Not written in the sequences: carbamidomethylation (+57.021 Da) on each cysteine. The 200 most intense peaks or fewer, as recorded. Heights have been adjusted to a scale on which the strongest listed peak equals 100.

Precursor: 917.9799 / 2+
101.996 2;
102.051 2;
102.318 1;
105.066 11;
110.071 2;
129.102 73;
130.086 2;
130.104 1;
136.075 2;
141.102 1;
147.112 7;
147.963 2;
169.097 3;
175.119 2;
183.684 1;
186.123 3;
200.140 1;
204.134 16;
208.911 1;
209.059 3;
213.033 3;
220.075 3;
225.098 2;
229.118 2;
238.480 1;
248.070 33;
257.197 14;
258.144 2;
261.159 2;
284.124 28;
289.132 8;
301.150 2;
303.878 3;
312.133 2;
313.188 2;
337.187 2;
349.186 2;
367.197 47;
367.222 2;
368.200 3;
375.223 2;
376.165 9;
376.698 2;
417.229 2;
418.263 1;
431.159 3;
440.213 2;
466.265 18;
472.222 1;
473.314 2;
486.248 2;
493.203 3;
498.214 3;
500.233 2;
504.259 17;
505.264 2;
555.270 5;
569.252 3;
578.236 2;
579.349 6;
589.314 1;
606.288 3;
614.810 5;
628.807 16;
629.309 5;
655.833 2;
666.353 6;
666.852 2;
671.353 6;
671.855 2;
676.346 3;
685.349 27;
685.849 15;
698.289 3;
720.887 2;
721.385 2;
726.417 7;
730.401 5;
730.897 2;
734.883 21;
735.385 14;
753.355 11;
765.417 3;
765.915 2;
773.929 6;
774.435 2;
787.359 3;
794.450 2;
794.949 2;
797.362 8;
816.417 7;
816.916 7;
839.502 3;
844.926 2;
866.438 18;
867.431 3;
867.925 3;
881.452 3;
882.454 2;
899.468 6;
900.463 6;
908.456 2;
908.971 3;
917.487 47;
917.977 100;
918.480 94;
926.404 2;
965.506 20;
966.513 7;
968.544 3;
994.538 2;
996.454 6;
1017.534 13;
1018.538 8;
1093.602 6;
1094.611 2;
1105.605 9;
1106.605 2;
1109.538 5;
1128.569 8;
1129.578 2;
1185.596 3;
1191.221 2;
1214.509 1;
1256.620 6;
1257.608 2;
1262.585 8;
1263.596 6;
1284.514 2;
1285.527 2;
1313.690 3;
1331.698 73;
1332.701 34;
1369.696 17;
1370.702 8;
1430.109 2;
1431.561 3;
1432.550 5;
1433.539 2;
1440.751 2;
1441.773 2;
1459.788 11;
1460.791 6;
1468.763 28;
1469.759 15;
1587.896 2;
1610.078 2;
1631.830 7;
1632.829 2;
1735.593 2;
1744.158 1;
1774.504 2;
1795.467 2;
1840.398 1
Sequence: SCKKPEHELFLVYGK, very high, 99%
Modified residues: only the fixed ones; Elemental formula: C84H131N21O23S; Monoisotopic mass: 1833.9447 Da; Precursor mass error: +0.3 ppm; Observed mass: 1833.945 Da
Peak identities: 110.07 imm(H), 129.10 y1-H2O, 130.09 y1-NH3, 130.10 y1-H2O isotope, 136.08 imm(Y), 147.11 y1, 186.12 y2-H2O, 204.13 y2, 220.08 a2, 248.07 b2, 257.20 internal KK, 261.16 internal LF, 289.13 internal CK, 349.19 y3-H2O, 367.20 y3, 368.20 y3 isotope, 376.17 b3, 417.23 internal CKK, 466.27 y4, 473.31 internal LFLV, 486.25 b4-H2O, 493.20 internal PEHE, 504.26 b4, 505.26 b4 isotope, 555.27 b9 2+, 579.35 y5, 606.29 internal PEHEL, 628.81 b10 2+, 629.31 b10 2+ isotope, 666.35 y11 2+, 666.85 y11 2+ isotope, 676.35 b11-H2O 2+, 685.35 b11 2+, 685.85 b11 2+ isotope, 726.42 y6, 730.40 y12 2+, 730.90 y12 2+ isotope, 734.88 b12 2+, 735.39 b12 2+ isotope, 753.36 internal PEHELF, 794.45 y13 2+, 794.95 y13 2+ isotope, 816.42 b13 2+, 816.92 b13 2+ isotope, 839.50 y7, 844.93 b14 2+, 908.97 prec-H2O 2+, 917.98 prec 2+, 918.48 prec 2+ isotope, 968.54 y8, 996.45 b8, 1105.61 y9, 1106.61 y9 isotope, 1109.54 b9, 1313.69 y11-H2O, 1331.70 y11, 1332.70 y11 isotope, 1369.70 b11, 1370.70 b11 isotope, 1441.77 y12-H2O, 1459.79 y12, 1460.79 y12 isotope, 1468.76 b12, 1469.76 b12 isotope, 1587.90 y13, 1631.83 b13, 1632.83 b13 isotope

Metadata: Organism: Homo sapiens. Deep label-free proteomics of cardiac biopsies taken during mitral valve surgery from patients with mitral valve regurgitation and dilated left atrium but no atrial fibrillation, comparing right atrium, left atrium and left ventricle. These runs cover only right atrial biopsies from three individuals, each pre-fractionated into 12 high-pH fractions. Conditions of this sample: material: right atrium biopsy; clinical group: mitral valve regurgitation; fraction: 1. The peptides result from digestion with trypsin. Fragmentation: HCD; instrument: Q Exactive.